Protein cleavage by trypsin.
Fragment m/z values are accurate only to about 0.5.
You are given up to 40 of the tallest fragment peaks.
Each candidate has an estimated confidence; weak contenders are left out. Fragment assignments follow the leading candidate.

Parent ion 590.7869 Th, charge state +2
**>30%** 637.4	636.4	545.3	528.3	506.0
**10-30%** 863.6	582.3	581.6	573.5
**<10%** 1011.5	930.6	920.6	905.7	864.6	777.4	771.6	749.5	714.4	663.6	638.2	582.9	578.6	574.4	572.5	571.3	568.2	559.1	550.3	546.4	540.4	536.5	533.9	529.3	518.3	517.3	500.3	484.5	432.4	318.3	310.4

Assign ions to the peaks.
| m/z | ion |
|---|---|
| 310.4 | y2 |
| 636.4 | y5 |
| 749.5 | y6 |
| 863.6 | y7 |
| 506.0 | y8++ |
| 318.3 | b3 |
| 545.3 | b5 |
| 528.3 | b5-NH3 |
| 517.3 | a5 |
| 581.6 | prec-H2O++ |
| 529.3 | b5-NH3 13C |
| 546.4 | b5 13C |
| 637.4 | y5 13C |
| 864.6 | y7 13C |

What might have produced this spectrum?
GLM[+15.9949]NIPDNYK
P(correct): 0.98